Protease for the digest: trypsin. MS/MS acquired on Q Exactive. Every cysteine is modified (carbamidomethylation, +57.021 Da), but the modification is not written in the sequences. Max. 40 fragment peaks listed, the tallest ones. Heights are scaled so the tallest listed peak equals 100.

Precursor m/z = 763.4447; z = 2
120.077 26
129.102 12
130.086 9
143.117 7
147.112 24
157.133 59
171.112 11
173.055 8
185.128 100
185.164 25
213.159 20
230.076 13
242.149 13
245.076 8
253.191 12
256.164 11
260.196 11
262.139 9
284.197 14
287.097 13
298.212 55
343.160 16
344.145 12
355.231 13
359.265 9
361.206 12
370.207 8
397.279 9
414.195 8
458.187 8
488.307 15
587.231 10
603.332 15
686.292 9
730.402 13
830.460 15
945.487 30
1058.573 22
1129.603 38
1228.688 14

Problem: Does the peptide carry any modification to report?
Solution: No reportable modification.

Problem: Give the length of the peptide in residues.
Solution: It has 14 residues.

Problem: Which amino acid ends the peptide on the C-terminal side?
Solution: K, lysine.

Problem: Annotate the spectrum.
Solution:
ion	m/z
y1-H2O	129.102
y1-NH3	130.086
int VA-CO	143.117
y1	147.112
a2	157.133
int VA	171.112
b2	185.128
int IV-CO	185.164
int IV	213.159
int DN	230.076
int DE	245.076
y2	260.196
int IVA	284.197
b3	298.212
int IDN	343.160
int DEV	344.145
y3	359.265
b4	397.279
int AIDN	414.195
int DNID	458.187
y4	488.307
y5	603.332
y7	830.460
y8	945.487
y9	1058.573
y10	1129.603

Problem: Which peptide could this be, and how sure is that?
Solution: ALIVAIDNIDEVIK [0.99]

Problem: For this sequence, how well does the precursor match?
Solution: -1.0 ppm, based on a calculated m/z of 763.4454.